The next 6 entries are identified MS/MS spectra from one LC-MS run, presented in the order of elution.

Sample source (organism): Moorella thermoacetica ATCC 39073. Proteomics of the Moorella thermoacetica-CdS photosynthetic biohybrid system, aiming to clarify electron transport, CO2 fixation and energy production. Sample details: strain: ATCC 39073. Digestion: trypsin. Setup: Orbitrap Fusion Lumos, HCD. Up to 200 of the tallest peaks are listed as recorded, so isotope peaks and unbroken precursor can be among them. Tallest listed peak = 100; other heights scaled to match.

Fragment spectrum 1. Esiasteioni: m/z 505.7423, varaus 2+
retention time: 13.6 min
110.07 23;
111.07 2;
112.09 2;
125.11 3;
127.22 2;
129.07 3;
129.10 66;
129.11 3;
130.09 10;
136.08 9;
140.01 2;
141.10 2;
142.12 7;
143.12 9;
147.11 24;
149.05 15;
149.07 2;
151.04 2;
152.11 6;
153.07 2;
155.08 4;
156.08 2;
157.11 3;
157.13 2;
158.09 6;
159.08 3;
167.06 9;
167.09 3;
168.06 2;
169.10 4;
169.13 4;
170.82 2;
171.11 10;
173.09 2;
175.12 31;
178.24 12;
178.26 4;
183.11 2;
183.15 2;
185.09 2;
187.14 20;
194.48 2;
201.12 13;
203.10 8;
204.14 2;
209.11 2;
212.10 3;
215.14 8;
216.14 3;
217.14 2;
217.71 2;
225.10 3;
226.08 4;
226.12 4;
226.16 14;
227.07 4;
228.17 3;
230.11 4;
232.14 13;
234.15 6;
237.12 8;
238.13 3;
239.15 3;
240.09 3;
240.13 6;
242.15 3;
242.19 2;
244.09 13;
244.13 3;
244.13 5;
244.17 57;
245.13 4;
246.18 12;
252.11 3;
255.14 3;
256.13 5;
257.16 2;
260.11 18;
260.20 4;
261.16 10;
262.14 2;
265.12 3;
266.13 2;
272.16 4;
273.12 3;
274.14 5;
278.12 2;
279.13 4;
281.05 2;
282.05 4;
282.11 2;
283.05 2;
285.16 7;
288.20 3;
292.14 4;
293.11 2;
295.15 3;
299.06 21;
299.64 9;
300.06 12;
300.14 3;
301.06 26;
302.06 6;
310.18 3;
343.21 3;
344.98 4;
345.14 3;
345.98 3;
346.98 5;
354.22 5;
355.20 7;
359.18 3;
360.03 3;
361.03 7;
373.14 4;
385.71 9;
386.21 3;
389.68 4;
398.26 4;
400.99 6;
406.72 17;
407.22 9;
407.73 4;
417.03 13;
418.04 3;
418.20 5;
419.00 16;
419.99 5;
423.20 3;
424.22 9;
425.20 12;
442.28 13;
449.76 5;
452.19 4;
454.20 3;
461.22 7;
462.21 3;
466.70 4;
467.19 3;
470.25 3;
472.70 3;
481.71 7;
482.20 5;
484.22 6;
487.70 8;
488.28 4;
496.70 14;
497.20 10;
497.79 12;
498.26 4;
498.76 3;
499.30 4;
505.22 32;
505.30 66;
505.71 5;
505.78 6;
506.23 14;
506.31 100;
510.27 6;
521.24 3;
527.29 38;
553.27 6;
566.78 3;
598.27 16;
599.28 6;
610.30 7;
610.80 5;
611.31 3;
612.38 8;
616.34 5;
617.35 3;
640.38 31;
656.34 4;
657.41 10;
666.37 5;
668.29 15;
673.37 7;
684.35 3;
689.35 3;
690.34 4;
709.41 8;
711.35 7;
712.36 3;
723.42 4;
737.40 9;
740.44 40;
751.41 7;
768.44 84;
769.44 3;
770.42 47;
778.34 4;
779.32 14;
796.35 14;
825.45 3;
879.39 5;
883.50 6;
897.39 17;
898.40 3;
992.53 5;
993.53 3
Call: LTQDEYNK - probable
Explained peaks: y(1) at 147.11, y(2) at 261.16, y(3) at 424.22, y(4) at 553.27, y(5) at 668.29, y(6) at 796.35, y(7) at 897.39, b(2) at 215.14, y(1)-H2O at 129.10, y(1)-NH3 at 130.09, y(2)-NH3 at 244.13, y(6)-H2O at 778.34, y(6)-NH3 at 779.32, y(6)-H2O++ at 389.68, y(7)-H2O at 879.39, a(2) at 187.14, imm Y at 136.08

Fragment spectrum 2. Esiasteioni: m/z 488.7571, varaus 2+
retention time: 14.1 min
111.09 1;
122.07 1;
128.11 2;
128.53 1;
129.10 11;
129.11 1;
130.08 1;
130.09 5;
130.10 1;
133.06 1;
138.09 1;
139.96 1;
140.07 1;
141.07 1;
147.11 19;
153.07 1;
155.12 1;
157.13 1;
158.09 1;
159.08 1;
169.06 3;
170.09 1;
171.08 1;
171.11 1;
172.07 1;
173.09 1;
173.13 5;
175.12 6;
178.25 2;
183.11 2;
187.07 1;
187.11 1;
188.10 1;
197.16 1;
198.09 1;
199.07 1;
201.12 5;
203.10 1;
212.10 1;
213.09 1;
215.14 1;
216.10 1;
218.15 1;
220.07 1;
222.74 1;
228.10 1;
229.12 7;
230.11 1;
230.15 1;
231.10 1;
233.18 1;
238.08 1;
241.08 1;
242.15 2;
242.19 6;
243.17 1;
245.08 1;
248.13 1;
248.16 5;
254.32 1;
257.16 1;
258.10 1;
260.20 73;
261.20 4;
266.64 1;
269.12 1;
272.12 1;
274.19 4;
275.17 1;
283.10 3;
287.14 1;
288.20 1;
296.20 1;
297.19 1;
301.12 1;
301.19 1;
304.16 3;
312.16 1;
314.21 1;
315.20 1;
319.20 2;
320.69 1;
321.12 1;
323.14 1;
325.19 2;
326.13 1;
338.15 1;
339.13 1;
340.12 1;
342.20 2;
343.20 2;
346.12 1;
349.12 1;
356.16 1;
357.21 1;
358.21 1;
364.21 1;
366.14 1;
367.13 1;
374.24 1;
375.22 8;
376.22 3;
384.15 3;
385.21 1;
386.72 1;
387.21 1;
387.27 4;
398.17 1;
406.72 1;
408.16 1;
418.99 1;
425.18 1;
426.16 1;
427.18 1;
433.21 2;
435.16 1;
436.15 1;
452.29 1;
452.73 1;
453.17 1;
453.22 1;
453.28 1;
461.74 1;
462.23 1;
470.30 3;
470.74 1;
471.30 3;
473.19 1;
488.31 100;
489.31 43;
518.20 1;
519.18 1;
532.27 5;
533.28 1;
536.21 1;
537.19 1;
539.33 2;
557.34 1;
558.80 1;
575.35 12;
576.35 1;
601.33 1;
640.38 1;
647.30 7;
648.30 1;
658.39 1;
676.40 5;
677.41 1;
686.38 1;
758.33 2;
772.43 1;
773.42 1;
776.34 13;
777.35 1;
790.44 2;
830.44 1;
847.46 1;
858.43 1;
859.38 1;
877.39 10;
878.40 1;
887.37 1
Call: EGNTSTIVR - secure
Explained peaks: y(1) at 175.12, y(2) at 274.19, y(3) at 387.27, y(5) at 575.35, y(6) at 676.40, y(7) at 790.44, y(8) at 847.46, b(2) at 187.07, b(3) at 301.12, y(1)-NH3 at 158.09, y(2)-NH3 at 257.16, y(4)-NH3 at 471.30, y(5)-H2O at 557.34, y(6)-H2O at 658.39, y(7)-H2O at 772.43, y(7)-NH3 at 773.42, y(7)-H2O++ at 386.72, y(7)-NH3++ at 387.21, y(8)-NH3 at 830.44, b(2)-H2O at 169.06, b(3)-H2O at 283.10, b(4)-H2O at 384.15, a(2) at 159.08, imm R at 129.11, y(5) 13C at 576.35, y(6) 13C at 677.41
Probably mixed in: VTEDVEER [z=2] - b(2) at 201.12, y(2) at 304.16, y(3) at 433.21, y(4) at 532.27, y(5) at 647.30, y(6) at 776.34, y(7) at 877.39

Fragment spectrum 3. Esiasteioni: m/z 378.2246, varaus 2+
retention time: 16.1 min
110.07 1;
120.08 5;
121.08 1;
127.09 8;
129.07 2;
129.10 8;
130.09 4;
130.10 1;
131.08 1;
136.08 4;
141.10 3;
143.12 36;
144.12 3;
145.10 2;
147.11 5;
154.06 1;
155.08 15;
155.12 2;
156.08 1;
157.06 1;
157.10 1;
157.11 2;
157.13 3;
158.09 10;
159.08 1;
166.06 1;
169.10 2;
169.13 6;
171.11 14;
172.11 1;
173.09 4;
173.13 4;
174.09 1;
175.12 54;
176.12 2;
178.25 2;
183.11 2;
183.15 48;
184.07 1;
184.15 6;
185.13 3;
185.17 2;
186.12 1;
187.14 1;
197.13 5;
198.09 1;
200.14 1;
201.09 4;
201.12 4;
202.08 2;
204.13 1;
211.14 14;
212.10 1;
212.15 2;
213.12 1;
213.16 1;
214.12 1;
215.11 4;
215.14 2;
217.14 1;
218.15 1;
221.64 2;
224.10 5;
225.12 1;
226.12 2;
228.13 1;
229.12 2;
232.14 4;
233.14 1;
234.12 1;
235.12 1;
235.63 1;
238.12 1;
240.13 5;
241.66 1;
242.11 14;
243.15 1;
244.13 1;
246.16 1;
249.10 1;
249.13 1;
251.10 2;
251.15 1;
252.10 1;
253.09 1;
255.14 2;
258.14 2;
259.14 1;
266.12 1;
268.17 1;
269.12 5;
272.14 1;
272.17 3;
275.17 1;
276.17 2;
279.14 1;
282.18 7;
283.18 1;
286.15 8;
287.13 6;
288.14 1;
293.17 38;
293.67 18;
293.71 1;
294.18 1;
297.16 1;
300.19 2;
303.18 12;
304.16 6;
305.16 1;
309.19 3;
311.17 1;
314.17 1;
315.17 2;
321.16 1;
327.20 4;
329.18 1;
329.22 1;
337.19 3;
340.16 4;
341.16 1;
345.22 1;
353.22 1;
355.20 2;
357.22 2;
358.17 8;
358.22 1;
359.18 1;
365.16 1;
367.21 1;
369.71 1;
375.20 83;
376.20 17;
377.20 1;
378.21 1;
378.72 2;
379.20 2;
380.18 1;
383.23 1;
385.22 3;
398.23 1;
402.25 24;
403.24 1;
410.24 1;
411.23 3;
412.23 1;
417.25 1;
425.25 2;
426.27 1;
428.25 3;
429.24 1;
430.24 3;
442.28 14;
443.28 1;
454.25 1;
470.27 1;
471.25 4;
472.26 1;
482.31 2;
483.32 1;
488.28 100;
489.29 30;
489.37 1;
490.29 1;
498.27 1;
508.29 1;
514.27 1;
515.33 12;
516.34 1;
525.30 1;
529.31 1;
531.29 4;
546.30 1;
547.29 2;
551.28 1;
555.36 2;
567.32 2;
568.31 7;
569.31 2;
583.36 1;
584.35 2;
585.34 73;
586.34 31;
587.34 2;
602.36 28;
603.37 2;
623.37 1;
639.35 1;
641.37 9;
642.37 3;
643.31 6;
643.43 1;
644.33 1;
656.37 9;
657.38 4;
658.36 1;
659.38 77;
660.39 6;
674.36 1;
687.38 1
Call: VAPLAER - secure
Explained peaks: y(1) at 175.12, y(2) at 304.16, y(3) at 375.20, y(4) at 488.28, y(5) at 585.34, y(5)++ at 293.17, y(6) at 656.37, b(2) at 171.11, b(3) at 268.17, y(1)-H2O at 157.11, y(1)-NH3 at 158.09, y(2)-H2O at 286.15, y(2)-NH3 at 287.13, y(3)-NH3 at 358.17, y(4)-H2O at 470.27, y(4)-NH3 at 471.25, y(5)-H2O at 567.32, y(5)-NH3 at 568.31, y(6)-NH3 at 639.35, a(2) at 143.12, precursor-NH3++ at 369.71, int AP-CO at 141.10, int LA-CO at 157.13, int AP at 169.10, int AE-CO at 173.09, int PL-CO at 183.15, int LA at 185.13, int AE at 201.09, int PL at 211.14, int APL at 282.18, int LAE at 314.17, int APLA at 353.22, int PLAE at 411.23, a(2) 13C at 144.12, y(1) 13C at 176.12, int PL-CO 13C at 184.15, int PL 13C at 212.15, int APL 13C at 283.18, y(2)-NH3 13C at 288.14, y(5)++ 13C at 293.67, y(5)++ 13C2 at 294.18, y(2) 13C at 305.16, y(3)-NH3 13C at 359.18, y(3) 13C at 376.20, y(3) 13C2 at 377.20, int PLAE 13C at 412.23, y(4)-NH3 13C at 472.26, y(4) 13C at 489.29, y(4) 13C2 at 490.29, y(5) 13C at 586.34, y(5) 13C2 at 587.34, y(6) 13C at 657.38

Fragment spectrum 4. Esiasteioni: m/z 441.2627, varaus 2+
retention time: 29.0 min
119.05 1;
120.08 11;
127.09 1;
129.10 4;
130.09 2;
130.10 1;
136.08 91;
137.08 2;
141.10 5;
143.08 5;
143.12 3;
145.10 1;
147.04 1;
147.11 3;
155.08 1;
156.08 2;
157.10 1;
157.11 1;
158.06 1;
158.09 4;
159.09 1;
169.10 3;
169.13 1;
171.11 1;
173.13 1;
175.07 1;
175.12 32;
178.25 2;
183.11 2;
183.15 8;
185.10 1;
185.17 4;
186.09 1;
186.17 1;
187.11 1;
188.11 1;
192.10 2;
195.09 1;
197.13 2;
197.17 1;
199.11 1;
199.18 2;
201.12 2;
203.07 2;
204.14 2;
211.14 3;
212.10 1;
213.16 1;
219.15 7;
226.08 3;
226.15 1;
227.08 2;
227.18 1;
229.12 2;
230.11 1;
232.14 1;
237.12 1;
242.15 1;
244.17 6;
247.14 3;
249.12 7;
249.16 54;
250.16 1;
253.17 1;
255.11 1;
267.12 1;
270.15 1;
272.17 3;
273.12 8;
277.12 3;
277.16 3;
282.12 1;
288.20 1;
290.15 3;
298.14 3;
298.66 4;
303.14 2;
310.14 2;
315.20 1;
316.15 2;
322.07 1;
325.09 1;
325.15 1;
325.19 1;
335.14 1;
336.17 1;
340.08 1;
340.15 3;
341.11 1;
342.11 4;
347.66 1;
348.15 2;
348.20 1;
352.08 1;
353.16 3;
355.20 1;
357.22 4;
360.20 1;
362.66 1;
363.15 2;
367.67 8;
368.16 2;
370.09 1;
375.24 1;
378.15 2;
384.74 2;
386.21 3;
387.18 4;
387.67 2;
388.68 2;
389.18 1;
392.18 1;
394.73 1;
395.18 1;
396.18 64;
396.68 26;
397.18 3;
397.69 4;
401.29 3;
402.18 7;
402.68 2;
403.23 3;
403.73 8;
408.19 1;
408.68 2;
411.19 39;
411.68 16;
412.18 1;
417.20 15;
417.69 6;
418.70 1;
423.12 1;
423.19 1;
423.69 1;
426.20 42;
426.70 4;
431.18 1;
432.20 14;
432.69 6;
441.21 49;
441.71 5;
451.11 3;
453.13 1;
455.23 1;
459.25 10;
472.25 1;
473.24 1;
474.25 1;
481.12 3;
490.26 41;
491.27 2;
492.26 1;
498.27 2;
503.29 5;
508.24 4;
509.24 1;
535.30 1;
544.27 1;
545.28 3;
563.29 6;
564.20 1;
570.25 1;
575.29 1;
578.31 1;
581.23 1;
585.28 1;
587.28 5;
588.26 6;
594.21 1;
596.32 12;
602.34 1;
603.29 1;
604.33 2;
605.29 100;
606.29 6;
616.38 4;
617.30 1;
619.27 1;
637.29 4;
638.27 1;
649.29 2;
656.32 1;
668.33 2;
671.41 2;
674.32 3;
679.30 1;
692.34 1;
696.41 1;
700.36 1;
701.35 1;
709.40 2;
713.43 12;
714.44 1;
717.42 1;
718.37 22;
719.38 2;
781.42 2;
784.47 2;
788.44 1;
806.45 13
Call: PAPLQSLR - probable
Explained peaks: y(1) at 175.12, y(2) at 288.20, y(3) at 375.24, y(4) at 503.29, y(5) at 616.38, y(6) at 713.43, y(6)++ at 357.22, y(7) at 784.47, b(2) at 169.10, y(1)-H2O at 157.11, y(1)-NH3 at 158.09, y(6)-NH3 at 696.41, b(5)-NH3 at 490.26, a(2) at 141.10, y(6) 13C at 714.44
Probably mixed in: AAVFEPIHGSAPK [z=3] - b(2) at 143.08, y(1) at 147.11, b(3) at 242.15, y(2) at 244.17, y(3) at 315.20, y(6) at 596.32, y(7) at 709.40, y(8) at 806.45

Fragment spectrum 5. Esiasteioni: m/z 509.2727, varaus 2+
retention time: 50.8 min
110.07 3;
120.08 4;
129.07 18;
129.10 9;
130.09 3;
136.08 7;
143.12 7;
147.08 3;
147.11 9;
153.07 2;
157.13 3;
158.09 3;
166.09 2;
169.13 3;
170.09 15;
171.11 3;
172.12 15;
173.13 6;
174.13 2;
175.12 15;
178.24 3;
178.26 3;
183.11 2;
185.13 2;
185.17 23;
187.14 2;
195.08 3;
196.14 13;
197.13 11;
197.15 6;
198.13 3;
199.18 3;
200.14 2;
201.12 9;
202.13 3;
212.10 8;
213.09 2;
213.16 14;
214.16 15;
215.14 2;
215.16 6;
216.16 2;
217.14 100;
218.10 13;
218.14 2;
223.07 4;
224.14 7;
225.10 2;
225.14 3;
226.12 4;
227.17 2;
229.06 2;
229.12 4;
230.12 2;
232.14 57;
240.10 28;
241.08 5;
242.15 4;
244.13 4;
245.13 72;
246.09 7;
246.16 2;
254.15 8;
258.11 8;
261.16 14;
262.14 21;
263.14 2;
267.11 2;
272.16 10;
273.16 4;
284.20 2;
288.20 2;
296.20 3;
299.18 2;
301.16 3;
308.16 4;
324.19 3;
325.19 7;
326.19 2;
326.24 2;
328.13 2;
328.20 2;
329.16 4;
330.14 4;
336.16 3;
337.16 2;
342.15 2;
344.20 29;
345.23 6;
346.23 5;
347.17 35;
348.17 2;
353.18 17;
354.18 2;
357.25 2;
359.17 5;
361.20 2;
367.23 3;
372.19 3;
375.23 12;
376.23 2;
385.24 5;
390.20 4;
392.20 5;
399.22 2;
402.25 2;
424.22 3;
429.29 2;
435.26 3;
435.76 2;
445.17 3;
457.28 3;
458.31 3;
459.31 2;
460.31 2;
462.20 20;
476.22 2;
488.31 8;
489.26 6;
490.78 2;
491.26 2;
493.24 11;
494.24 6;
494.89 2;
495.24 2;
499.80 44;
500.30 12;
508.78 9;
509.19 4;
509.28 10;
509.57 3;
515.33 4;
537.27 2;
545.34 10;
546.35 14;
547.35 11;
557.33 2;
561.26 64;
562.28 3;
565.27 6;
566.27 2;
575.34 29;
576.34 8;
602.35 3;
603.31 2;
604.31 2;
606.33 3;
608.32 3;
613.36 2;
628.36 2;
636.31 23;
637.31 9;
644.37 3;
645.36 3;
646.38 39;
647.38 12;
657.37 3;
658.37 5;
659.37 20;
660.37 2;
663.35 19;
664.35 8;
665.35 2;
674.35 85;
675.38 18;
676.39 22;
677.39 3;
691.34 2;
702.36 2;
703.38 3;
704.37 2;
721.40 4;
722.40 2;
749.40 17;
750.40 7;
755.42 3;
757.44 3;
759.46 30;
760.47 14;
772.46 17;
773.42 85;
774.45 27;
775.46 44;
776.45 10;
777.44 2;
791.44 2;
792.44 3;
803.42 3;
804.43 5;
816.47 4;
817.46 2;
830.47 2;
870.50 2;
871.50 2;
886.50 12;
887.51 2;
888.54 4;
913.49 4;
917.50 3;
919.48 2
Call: NMLGIVENK - probable
Explained peaks: y(1) at 147.11, y(2) at 261.16, y(3) at 390.20, y(5) at 602.35, y(6) at 659.37, y(7) at 772.46, b(2) at 246.09, b(3) at 359.17, y(1)-H2O at 129.10, y(1)-NH3 at 130.09, y(2)-NH3 at 244.13, y(3)-H2O at 372.19, b(2)-NH3 at 229.06, b(3)-NH3 at 342.15, a(2) at 218.10, precursor++ at 509.28, y(6) 13C at 660.37
Probably mixed in: EQLASLIDK [z=2] - b(2) at 258.11, y(2) at 262.14, y(3) at 375.23, y(4) at 488.31, y(5) at 575.34, y(6) at 646.38, y(7) at 759.46

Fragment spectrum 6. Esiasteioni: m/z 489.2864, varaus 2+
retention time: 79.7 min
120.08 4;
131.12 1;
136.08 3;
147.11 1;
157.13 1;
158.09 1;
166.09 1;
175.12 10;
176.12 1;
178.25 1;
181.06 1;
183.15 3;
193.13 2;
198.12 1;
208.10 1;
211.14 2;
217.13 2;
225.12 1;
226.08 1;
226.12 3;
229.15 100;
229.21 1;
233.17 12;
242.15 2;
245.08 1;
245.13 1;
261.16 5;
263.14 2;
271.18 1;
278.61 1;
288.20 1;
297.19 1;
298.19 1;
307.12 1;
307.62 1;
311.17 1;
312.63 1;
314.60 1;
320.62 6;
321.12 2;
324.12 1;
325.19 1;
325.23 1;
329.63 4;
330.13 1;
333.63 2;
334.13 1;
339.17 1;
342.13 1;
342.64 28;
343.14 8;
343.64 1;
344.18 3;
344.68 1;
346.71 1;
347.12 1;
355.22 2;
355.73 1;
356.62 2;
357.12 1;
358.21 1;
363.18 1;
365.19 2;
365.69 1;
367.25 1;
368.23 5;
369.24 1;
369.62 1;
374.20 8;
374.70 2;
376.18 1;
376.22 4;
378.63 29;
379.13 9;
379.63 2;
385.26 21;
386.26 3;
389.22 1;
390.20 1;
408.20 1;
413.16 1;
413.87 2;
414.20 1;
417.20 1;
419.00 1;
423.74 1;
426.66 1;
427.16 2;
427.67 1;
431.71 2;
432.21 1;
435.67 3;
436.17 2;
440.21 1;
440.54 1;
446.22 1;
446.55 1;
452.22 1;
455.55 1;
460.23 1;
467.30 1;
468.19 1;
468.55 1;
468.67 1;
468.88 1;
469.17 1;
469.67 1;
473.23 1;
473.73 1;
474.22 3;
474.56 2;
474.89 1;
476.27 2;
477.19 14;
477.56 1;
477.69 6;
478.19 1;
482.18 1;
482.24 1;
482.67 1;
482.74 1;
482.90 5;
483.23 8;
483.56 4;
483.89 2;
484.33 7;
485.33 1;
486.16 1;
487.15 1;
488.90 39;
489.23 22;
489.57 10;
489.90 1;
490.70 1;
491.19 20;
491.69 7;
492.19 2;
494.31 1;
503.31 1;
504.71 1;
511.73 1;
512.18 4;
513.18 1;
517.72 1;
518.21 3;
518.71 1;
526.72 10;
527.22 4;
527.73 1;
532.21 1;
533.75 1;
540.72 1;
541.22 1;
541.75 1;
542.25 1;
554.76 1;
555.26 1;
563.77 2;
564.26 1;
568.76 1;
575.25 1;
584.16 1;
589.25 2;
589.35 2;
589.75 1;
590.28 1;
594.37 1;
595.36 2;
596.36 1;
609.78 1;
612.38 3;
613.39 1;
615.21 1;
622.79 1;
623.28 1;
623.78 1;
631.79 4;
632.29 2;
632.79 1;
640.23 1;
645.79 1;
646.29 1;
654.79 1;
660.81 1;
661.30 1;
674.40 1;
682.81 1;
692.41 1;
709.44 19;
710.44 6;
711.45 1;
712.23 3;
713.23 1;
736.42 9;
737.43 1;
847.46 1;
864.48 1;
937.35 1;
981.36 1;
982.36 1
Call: LQFLIGMR - probable
Explained peaks: y(1) at 175.12, y(3) at 363.18, y(4) at 476.27, y(5) at 589.35, y(6) at 736.42, y(7) at 864.48, b(2) at 242.15, b(3) at 389.22, y(1)-NH3 at 158.09, y(7)-NH3 at 847.46, b(2)-NH3 at 225.12, imm F at 120.08, y(1) 13C at 176.12, y(6) 13C at 737.43